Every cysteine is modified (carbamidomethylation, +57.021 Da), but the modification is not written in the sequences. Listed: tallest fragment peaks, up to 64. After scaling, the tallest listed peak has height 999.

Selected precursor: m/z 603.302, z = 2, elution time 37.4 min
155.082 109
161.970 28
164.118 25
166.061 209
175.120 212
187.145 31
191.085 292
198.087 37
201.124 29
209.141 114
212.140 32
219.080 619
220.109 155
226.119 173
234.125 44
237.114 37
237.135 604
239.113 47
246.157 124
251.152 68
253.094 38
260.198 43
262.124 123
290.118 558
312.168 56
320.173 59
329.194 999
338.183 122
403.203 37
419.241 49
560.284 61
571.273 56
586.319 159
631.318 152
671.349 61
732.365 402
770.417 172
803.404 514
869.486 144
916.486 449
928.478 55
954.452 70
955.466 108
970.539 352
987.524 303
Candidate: M[+15.9949]AALATAANEAR (almost certain, 99%)
Formula: C48H84N16O18S; Calculated mass: 1204.5870 Da; Explained intensity: 51%; Bond coverage: 8 of 11; Measured neutral mass: 1204.589 Da; Stretches of unproven order: M1-A2, A8-E10
Peak assignments: 175.12: y(1); 246.16: y(2); 560.28: y(5); 631.32: y(6); 732.37: y(7); 803.40: y(8); 916.49: y(9); 987.52: y(10); 219.08: b(2); 290.12: b(3); 403.20: b(4); 155.08: b(2)-CH4SO; 226.12: b(3)-CH4SO; 191.09: a(2); 262.12: a(3)

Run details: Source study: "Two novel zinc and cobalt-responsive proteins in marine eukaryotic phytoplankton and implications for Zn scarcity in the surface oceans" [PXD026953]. Recorded for this sample: organism: Thalassiosira pseudonana; strain: CCMP1335; material: whole cells; treatment: cobalt added (no zinc); time: log phase; medium: EDTA-buffered trace metal seawater medium. The protease used was trypsin. The measurements were made on Q Exactive.